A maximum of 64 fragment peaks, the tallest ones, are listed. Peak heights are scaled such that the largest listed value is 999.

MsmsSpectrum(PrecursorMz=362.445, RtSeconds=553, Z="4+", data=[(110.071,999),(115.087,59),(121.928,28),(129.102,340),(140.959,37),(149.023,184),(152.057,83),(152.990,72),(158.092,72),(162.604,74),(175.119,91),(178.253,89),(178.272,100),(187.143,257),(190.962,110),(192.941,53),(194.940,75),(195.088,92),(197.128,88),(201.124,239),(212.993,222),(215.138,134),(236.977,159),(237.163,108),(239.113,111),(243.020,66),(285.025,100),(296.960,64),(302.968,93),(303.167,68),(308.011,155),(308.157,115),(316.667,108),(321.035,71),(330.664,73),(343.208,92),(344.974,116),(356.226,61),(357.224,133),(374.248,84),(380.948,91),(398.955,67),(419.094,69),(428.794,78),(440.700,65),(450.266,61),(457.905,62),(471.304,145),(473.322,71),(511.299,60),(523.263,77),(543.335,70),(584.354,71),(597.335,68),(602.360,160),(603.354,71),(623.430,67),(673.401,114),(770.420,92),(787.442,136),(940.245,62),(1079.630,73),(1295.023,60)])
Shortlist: {"HTINGHNAEVRKA": "very strong, 99%"}
Bonds covered: 7 of 12 | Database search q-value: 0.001 | Species: Homo sapiens | Observed mass: 1445.751 Da
Peak assignments: [(110.071, "imm. H"), (201.124, "y2-17"), (237.163, "y4(2+)"), (239.113, "b2"), (330.664, "b6(2+)"), (357.224, "y3-17"), (374.248, "y3"), (473.322, "y4"), (523.263, "b5"), (584.354, "y5-18"), (602.360, "y5"), (673.401, "y6"), (770.420, "y7-17"), (787.442, "y7")]

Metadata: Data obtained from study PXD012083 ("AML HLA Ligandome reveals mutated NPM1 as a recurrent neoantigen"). The sample was obtained from Homo sapiens. Conditions of this sample: clinical group: acute myeloid leukemia; extract: HLA-bound peptides (immunoprecipitation). The samples were not digested with a protease. MS/MS fragmentation: HCD.